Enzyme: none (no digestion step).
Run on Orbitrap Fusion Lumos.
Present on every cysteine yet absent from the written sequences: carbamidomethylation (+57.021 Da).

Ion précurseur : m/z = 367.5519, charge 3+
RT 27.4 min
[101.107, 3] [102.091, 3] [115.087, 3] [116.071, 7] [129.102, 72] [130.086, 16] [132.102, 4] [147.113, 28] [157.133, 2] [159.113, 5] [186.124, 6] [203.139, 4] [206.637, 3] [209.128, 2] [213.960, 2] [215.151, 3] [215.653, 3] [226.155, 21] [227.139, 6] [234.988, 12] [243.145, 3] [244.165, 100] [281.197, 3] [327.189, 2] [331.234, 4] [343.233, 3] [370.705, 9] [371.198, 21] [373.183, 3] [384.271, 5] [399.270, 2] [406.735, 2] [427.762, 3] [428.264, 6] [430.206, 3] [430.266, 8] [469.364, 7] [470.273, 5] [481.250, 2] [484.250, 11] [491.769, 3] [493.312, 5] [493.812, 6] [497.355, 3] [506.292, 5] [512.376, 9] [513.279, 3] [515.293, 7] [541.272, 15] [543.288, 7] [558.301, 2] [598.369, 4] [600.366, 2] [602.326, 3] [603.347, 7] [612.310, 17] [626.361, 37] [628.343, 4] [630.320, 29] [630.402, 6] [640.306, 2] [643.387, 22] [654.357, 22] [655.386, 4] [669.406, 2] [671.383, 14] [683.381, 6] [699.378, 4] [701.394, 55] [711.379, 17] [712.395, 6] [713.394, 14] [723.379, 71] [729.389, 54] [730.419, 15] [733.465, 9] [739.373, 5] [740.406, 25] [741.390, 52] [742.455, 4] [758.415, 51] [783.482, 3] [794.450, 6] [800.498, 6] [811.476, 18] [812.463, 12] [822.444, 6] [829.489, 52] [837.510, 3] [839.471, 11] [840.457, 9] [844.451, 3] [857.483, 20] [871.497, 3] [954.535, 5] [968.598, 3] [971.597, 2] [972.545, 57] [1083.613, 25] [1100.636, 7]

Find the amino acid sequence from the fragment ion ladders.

The precursor ion at m/z 367.5519 carries charge 3+, so its neutral mass is 1099.634 Da.

For the y series, read from the C-terminus and start from water plus a proton (19.018):
y1 147.113: +128.095 = K
y2 244.165: +97.052 = P
y3 343.233: +99.068 = V
y4 430.266: +87.033 = S
y6 600.366: +170.100 = possibly A + V, or G + L/I (order not shown)
y8 871.497: +271.131 = possibly D + R (order not shown)
y9 972.545: +101.048 = T
Remaining mass between the last y ion and MH+: 128.10 = K

Stepping through the b ions from the N-terminus, beginning from a proton (1.007):
b ion 558.301: +557.294 = an unread stretch
b ion 671.383: +113.082 = L/I
b ion 758.415: +87.032 = S
b ion 857.483: +99.068 = V
b ion 954.535: +97.052 = P
Spacing between the final b ion and MH+ minus water: 128.10 = K

b 558.301 plus y 600.366 differs from the neutral mass plus two protons by 57.02 = G

What the steps support is KT(271.131 Da)GLSVPK; they leave the rest open. Any L could be I.

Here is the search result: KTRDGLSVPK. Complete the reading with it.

Gap 271.131 -> RD (271.128)
Calculated mass 1099.635 Da; observed 1099.634 Da.

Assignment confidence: very strong
Peak assignments: 147.11: y1; 244.17: y2; 343.23: y3; 430.27: y4; 600.37: y6; 871.50: y8; 972.55: y9; 558.30: b5; 671.38: b6; 758.42: b7; 857.48: b8; 954.54: b9; 129.10: y1-H2O; 130.09: y1-NH3; 226.16: y2-H2O; 227.14: y2-NH3; 484.25: b4-NH3; 541.27: b5-NH3; 654.36: b6-NH3; 327.19: b6-H2O(2+); 740.41: b7-H2O; 741.39: b7-NH3; 370.71: b7-H2O(2+); 371.20: b7-NH3(2+); 839.47: b8-H2O; 840.46: b8-NH3; 101.11: a1; 643.39: a6; 730.42: a7; 829.49: a8; 1100.64: prec; 373.18: TRD internal; 430.21: TRDG internal